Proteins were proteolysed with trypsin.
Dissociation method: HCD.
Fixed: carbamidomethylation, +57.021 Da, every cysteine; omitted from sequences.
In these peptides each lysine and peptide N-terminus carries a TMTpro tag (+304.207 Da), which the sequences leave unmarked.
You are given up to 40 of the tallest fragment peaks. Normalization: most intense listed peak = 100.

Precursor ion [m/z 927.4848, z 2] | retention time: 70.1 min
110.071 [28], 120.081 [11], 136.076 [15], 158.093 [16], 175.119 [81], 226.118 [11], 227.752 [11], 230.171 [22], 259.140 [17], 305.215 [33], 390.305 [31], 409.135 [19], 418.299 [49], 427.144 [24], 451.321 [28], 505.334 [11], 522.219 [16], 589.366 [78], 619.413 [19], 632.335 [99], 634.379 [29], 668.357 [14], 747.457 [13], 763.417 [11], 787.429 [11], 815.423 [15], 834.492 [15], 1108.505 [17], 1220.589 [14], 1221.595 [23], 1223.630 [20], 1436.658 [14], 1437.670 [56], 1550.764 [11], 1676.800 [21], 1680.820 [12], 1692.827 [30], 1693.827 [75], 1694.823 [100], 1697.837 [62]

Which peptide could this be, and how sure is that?
ISELSLCDLAGSER - 99%

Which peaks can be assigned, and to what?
{"y1-NH3": 158.093, "y1": 175.119, "intact tag": 305.215, "a1": 390.305, "b1": 418.299, "b2": 505.334, "y6": 632.335, "b3": 634.379, "b4": 747.457, "b5": 834.492, "y11": 1220.589, "y13": 1436.658}

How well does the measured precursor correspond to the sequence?
The theoretical value, m/z 927.4835, yields a relative error of +1.4 ppm.